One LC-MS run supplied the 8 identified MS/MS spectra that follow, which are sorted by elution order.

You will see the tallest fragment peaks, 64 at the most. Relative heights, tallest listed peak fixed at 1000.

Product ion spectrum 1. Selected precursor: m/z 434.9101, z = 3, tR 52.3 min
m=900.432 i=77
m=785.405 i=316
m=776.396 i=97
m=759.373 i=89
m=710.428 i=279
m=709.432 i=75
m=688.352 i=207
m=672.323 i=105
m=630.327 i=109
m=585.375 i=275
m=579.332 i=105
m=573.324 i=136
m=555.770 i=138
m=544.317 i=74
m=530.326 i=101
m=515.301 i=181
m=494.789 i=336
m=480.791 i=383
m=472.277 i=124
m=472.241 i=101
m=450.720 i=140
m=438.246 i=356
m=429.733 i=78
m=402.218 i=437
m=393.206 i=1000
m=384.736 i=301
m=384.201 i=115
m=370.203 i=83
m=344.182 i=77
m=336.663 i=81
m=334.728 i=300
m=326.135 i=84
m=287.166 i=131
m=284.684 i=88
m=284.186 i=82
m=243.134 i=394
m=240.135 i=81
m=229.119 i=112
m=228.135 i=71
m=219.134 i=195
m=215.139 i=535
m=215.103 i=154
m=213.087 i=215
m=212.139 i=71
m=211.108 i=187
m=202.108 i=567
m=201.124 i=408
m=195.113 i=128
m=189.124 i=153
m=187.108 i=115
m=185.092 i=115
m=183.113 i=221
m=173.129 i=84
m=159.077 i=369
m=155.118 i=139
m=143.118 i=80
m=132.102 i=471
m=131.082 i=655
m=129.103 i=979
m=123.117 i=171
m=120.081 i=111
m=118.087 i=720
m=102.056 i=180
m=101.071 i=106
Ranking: {"KMAAIDEKVQAV": 0.90}
Formula: C56H99N15O18S | Explained intensity: 14% | Bonds covered: 6 of 11 | Measured neutral mass: 1301.708 Da
Ions assigned: 101.071 Q immonium, 102.056 E immonium, 118.087 y1, 189.124 y2, 402.218 b4, 515.301 b5, 630.327 b6, 759.373 b7

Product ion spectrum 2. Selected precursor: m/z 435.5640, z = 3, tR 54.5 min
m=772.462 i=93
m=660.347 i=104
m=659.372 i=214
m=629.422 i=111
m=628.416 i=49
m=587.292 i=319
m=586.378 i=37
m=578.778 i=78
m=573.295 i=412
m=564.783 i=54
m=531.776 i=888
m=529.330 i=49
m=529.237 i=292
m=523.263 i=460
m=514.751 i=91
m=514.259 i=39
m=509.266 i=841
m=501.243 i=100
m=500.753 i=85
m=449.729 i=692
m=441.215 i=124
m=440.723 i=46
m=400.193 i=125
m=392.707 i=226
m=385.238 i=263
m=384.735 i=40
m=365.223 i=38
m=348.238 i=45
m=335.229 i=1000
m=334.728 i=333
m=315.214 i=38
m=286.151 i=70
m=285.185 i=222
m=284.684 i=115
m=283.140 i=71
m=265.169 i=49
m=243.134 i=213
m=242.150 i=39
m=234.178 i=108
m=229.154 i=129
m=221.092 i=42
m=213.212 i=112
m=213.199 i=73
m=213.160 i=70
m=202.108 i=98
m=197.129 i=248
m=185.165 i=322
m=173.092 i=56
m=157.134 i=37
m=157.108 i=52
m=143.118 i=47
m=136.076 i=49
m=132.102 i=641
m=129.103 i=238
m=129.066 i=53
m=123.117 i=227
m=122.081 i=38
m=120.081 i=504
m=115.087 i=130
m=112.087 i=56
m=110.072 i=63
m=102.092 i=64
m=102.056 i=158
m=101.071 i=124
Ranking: {"RENEVRNFQL": 0.99}
Formula: C55H89N19O18 | Explained intensity: 38% | Bonds covered: 7 of 9 | Measured neutral mass: 1303.670 Da
Ions assigned: 101.071 Q immonium, 102.056 E immonium, 112.087 R-NH3 immonium, 120.081 F immonium, 132.102 y1, 242.150 y2-H2O, 243.134 y2-NH3, 286.151 b2, 392.707 b6 2+, 400.193 b3, 440.723 b7-H2O 2+, 441.215 b7-NH3 2+, 449.729 b7 2+, 501.243 a4, 514.259 b8-H2O 2+, 514.751 b8-NH3 2+, 523.263 b8 2+, 529.237 b4, 578.778 b9-NH3 2+, 587.292 b9 2+, 660.347 y5-NH3

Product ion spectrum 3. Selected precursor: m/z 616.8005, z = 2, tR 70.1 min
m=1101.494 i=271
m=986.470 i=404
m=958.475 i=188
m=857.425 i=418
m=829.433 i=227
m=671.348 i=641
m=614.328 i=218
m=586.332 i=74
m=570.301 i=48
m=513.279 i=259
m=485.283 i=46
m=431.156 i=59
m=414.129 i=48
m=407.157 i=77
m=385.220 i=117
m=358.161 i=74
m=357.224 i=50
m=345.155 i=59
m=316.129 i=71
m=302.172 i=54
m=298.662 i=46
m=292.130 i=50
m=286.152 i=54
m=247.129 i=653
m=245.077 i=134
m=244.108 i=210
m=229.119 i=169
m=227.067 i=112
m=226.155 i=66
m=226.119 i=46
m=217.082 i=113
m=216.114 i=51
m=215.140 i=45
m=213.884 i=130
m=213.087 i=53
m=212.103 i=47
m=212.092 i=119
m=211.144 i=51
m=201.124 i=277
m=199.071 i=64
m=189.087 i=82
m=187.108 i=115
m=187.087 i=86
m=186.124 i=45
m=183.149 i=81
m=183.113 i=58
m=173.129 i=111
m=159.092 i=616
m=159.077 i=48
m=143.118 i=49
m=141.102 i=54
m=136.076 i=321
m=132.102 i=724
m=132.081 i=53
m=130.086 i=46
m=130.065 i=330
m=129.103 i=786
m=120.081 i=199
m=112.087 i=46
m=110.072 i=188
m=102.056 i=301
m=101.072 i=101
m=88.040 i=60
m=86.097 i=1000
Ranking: {"REVQTGWEDL": 0.99}
Formula: C53H81N15O19 | Explained intensity: 67% | Bonds covered: 8 of 9 | Measured neutral mass: 1231.586 Da
Ions assigned: 86.097 L/I immonium, 88.040 D immonium, 101.072 Q immonium, 102.056 E immonium, 112.087 R-NH3 immonium, 132.102 y1, 159.077 internal TG, 159.092 W immonium, 216.114 internal GW-CO, 217.082 internal ED-CO, 227.067 internal ED-H2O, 229.119 y2-H2O, 244.108 internal GW, 245.077 internal ED, 247.129 y2, 286.152 b2, 298.662 b5-H2O 2+, 316.129 internal WE, 345.155 internal TGW, 357.224 a3, 358.161 y3-H2O, 385.220 b3, 431.156 internal WED, 485.283 a4, 513.279 b4, 586.332 a5, 614.328 b5, 671.348 b6, 829.433 a7, 857.425 b7, 958.475 a8, 986.470 b8, 1101.494 b9

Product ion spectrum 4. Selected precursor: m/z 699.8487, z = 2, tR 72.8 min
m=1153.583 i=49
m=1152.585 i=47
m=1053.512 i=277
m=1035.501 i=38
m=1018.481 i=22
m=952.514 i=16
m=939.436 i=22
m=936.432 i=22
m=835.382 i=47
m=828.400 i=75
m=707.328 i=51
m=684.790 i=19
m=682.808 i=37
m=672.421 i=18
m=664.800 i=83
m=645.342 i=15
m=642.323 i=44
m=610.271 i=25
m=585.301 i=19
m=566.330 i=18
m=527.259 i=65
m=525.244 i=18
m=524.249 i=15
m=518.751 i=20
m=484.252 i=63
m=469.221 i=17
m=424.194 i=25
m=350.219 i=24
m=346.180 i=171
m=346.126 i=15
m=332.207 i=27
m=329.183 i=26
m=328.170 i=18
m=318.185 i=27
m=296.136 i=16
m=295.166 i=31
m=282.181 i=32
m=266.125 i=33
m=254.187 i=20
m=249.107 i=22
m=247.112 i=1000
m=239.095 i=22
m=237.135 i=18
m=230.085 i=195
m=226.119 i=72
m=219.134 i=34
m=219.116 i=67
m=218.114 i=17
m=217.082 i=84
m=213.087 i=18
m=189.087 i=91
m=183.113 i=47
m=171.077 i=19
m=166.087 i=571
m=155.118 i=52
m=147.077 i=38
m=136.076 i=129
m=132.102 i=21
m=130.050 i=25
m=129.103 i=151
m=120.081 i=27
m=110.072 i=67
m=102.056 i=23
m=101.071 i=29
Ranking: {"VM(+15.99)VPQWGTHQTV": 0.99}
Formula: C62H95N17O18S | Explained intensity: 55% | Bonds covered: 7 of 11 | Measured neutral mass: 1397.683 Da
Ions assigned: 101.071 Q immonium, 110.072 H immonium, 183.113 b2-CH4SO, 219.116 a2, 219.134 y2, 226.119 internal PQ, 247.112 b2, 266.125 internal HQ, 282.181 b3-CH4SO, 296.136 internal GTH, 318.185 a3, 328.170 b3-H2O, 329.183 y3-H2O, 346.180 b3, 424.194 internal GTHQ, 469.221 internal PQWG, 484.252 y4, 518.751 y9-NH3 2+, 527.259 y9 2+, 585.301 y5, 642.323 y6, 707.328 internal PQWGTH, 828.400 y7, 939.436 y8-NH3, 1035.501 y9-H2O, 1053.512 y9, 1152.585 y10, 1153.583 y10 13C

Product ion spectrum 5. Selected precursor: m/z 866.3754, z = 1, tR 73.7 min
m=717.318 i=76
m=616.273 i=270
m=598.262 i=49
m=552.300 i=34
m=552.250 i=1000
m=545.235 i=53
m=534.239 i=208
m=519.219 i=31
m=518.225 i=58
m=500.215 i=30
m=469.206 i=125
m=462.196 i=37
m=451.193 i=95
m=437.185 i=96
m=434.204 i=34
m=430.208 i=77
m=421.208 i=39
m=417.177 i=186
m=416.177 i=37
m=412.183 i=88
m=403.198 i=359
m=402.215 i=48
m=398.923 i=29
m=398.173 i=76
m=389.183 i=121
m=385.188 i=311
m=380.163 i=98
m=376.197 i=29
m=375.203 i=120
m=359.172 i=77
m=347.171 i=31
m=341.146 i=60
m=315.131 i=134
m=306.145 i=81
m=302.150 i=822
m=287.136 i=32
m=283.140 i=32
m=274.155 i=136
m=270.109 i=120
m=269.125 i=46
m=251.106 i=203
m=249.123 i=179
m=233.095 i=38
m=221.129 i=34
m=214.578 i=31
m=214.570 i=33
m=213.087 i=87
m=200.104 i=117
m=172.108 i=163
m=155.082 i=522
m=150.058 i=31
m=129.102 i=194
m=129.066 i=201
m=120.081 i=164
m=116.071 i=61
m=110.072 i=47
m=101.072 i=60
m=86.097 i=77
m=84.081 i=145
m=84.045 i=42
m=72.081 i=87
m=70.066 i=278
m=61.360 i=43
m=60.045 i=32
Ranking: {"GAADPGFTM": 0.99}
Formula: C37H55N9O13S | Explained intensity: 73% | Bonds covered: 7 of 8 | Measured neutral mass: 865.368 Da
Ions assigned: 70.066 P immonium, 101.072 a2, 120.081 F immonium, 129.066 b2, 150.058 y1, 155.082 internal PG, 172.108 a3, 200.104 b3, 213.087 internal DP, 221.129 internal FT-CO, 233.095 y2-H2O, 249.123 internal FT, 251.106 y2, 270.109 internal DPG, 287.136 a4, 302.150 internal PGF, 306.145 internal GFT, 315.131 b4, 341.146 internal ADPG, 380.163 y3-H2O, 398.173 y3, 403.198 internal PGFT, 412.183 b5, 417.177 internal DPGF, 437.185 y4-H2O, 451.193 b6-H2O, 469.206 b6, 534.239 y5-H2O, 552.250 y5, 598.262 b7-H2O, 616.273 b7, 717.318 b8

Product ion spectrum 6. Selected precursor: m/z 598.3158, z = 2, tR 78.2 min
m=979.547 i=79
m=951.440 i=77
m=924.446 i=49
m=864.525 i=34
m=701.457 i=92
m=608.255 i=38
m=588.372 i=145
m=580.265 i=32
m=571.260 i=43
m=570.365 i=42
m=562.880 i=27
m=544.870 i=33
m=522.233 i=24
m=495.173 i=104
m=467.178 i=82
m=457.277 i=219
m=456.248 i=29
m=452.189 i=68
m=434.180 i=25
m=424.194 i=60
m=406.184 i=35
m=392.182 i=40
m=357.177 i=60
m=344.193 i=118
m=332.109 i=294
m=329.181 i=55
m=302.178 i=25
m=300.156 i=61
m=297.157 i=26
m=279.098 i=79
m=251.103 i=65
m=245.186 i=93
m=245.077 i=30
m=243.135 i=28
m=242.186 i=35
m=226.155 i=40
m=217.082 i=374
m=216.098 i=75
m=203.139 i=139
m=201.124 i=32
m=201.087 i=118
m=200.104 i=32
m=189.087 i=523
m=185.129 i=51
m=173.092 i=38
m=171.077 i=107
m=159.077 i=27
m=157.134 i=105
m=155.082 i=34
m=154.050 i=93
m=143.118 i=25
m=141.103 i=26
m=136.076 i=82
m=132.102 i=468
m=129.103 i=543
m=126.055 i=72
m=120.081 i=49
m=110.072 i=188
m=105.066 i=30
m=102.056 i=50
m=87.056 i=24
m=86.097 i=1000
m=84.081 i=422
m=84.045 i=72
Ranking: {"SEDYIKSGALL": 0.99}
Formula: C53H86N12O19 | Explained intensity: 66% | Bonds covered: 6 of 10 | Measured neutral mass: 1194.617 Da
Ions assigned: 84.045 E-H2O immonium, 84.081 K-NH3 immonium, 86.097 L/I immonium, 102.056 E immonium, 132.102 y1, 136.076 Y immonium, 157.134 internal AL-CO, 185.129 internal AL, 189.087 a2, 216.098 internal SGA, 217.082 b2, 242.186 internal IK, 245.077 internal ED, 245.186 y2, 251.103 internal DY-CO, 279.098 internal DY, 329.181 internal SGAL, 332.109 b3, 344.193 internal KSGA, 392.182 internal DYI, 467.178 a4, 495.173 b4, 570.365 y6-H2O, 580.265 a5, 588.372 y6, 608.255 b5, 701.457 y7, 864.525 y8, 951.440 b9, 979.547 y9

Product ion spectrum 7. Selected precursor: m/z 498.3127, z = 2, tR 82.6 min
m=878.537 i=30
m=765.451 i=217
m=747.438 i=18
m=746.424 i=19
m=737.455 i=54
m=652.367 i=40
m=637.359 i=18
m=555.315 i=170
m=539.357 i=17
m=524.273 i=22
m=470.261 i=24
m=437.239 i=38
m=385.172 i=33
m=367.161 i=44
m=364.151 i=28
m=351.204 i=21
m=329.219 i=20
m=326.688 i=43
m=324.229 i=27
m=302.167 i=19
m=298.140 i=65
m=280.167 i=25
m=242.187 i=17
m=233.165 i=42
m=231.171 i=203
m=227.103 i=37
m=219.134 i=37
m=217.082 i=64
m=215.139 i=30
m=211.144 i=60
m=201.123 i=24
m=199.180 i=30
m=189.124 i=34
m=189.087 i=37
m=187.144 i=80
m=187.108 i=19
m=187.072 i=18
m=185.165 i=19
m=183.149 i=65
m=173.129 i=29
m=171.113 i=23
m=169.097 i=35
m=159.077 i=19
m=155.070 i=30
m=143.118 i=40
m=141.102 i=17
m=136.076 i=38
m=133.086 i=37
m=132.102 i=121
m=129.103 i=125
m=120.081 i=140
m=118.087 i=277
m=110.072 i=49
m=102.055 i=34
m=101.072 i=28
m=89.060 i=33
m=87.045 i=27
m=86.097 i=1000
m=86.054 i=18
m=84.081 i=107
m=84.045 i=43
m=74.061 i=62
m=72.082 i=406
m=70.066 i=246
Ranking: {"KLSPEPILV": 0.99}
Formula: C47H82N10O13 | Explained intensity: 67% | Bonds covered: 6 of 8 | Measured neutral mass: 994.611 Da
Ions assigned: 70.066 P immonium, 72.082 V immonium, 84.045 E-H2O immonium, 84.081 K-NH3 immonium, 86.097 L/I immonium, 102.055 E immonium, 118.087 y1, 173.129 internal LS-CO, 183.149 internal PI-CO, 201.123 internal LS, 211.144 internal PI, 227.103 internal PE, 231.171 y2, 242.187 b2, 324.229 internal PIL, 326.688 b6 2+, 329.219 b3, 437.239 internal PEPI, 555.315 b5, 652.367 b6, 737.455 a7, 747.438 b7-H2O, 765.451 b7, 878.537 b8

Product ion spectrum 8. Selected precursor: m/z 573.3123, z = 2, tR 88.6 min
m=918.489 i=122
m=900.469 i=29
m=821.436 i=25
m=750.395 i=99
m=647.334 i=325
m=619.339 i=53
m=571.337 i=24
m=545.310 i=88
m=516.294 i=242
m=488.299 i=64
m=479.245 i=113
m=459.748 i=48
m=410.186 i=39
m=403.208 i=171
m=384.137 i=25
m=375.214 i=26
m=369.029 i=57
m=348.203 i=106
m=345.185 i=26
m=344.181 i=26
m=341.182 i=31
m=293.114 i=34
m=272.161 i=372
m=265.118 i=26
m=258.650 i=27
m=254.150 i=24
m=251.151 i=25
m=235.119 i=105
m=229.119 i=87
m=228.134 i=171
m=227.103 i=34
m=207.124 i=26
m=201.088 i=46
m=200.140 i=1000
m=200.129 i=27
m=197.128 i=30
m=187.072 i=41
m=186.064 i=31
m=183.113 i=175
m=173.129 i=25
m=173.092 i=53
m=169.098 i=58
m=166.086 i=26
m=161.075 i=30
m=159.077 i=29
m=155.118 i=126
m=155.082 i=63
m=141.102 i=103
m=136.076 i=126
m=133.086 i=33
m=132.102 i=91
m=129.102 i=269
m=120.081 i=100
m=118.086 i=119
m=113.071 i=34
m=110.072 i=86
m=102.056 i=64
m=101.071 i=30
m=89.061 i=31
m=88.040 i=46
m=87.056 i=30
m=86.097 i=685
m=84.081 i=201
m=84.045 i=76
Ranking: {"NLPAPHIMPGV": 0.99}
Formula: C52H84N14O13S | Explained intensity: 63% | Bonds covered: 5 of 10 | Measured neutral mass: 1144.610 Da
Ions assigned: 86.097 L/I immonium, 87.056 a1, 110.072 H immonium, 118.086 y1, 141.102 internal PA-CO, 155.082 internal PG, 169.098 internal PA, 200.140 a2, 207.124 internal PH-CO, 228.134 b2, 235.119 internal PH, 251.151 internal HI, 254.150 y3-H2O, 272.161 y3, 348.203 internal PHI, 403.208 internal PAPH, 459.748 y9 2+, 479.245 internal PHIM, 516.294 internal PAPHI, 647.334 internal PAPHIM, 750.395 y7, 821.436 y8, 918.489 y9

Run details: Sample organism: Homo sapiens. The study examines how knocking out single genes of the HLA class I antigen processing and presentation machinery (B2M, TAP1, TAP2, TAPBP, IRF2, PDIA3, ERAP1, GANAB, SPPL3, CANX, CALR) in isogenic HAP1 cells changes the presented immunopeptidome compared with wild type cells. Three biological replicates per clone were immunoprecipitated for HLA-I peptides and measured by DDA and DIA, alongside shotgun proteomics. Sample details: strain: HAP1; material: cultured cells; extract: HLA class I immunopeptides (W6/32 immunoprecipitation). No protease was used to prepare these peptides. Instrument used: Q Exactive HF. Fragmentation used: HCD.